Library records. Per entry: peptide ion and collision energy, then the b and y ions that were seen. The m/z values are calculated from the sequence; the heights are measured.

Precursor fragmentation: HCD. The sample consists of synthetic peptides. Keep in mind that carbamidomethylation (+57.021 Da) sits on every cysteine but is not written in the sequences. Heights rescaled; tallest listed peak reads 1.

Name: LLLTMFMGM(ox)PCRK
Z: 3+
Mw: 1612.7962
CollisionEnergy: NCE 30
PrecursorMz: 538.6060
msms:
  147.113: 0.116  # y1
  227.175: 0.882  # b2
  521.735: 0.320  # y8 2+
  560.297: 0.442  # y4
  587.255: 0.342  # y9 2+
  637.779: 0.538  # y10 2+
  694.321: 1.000  # y11 2+
  750.863: 0.075  # y12 2+
  764.354: 0.363  # y6
  850.457: 0.092  # b7
  895.395: 0.273  # y7
  1042.463: 0.219  # y8

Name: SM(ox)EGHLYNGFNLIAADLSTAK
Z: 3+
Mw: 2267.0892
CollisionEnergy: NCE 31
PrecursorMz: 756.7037
msms:
  147.113: 0.095  # y1
  218.150: 0.061  # y2
  235.075: 0.037  # b2
  319.198: 0.052  # y3
  406.230: 0.093  # y4
  503.208: 0.071  # b9 2+
  519.314: 0.087  # y5
  576.743: 0.070  # b10 2+
  632.351: 0.048  # y12 2+
  633.764: 0.389  # b11 2+
  671.282: 0.055  # b6
  690.306: 0.250  # b12 2+
  705.378: 0.313  # y7
  776.415: 1.000  # y8
  889.499: 0.525  # y9
  948.388: 0.068  # b8
  1002.583: 0.156  # y10
  1005.409: 0.125  # b9
  1116.626: 0.091  # y11
  1152.478: 0.072  # b10
  1266.521: 0.107  # b11
  1379.605: 0.065  # b12

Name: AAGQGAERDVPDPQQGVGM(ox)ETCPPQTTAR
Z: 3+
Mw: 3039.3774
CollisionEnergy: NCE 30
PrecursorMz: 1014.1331
msms:
  143.081: 0.046  # b2
  175.119: 0.061  # y1
  200.103: 0.017  # b3
  246.156: 0.076  # y2
  328.162: 0.031  # b4
  337.185: 0.048  # y6 2+
  347.204: 0.091  # y3
  385.183: 0.015  # b5
  385.711: 0.338  # y7 2+
  448.251: 0.151  # y4
  456.220: 0.016  # b6
  465.727: 0.021  # y8 2+
  478.233: 0.011  # b10 2+
  526.760: 0.014  # b11 2+
  576.310: 0.033  # y5
  584.273: 0.015  # b12 2+
  585.263: 0.019  # b7
  632.799: 0.034  # b13 2+
  673.363: 0.173  # y6
  696.829: 0.039  # b14 2+
  732.334: 0.017  # y13 2+
  741.364: 0.020  # b8
  760.845: 0.097  # y14 2+
  760.858: 0.097  # b15 2+
  770.416: 1.000  # y7
  789.369: 0.148  # b16 2+
  824.875: 0.064  # y15 2+
  838.903: 0.049  # b17 2+
  856.391: 0.140  # b9
  867.414: 0.026  # b18 2+
  888.904: 0.016  # y16 2+
  930.446: 0.292  # y8
  937.430: 0.226  # y17 2+
  940.931: 0.014  # b19 2+
  955.459: 0.641  # b10
  1005.453: 0.033  # b20 2+
  1031.494: 0.198  # y9
  1043.470: 0.088  # y19 2+
  1052.512: 0.017  # b11
  1150.518: 0.046  # y21 2+
  1160.536: 0.138  # y10
  1167.539: 0.609  # b12
  1264.592: 0.018  # b13
  1307.572: 0.052  # y11
  1364.593: 0.243  # y12
  1392.650: 0.127  # b14
  1463.662: 0.026  # y13
  1520.683: 0.149  # y14
  1520.709: 0.149  # b15
  1577.730: 0.031  # b16
  1648.742: 0.026  # y15
  1676.799: 0.042  # b17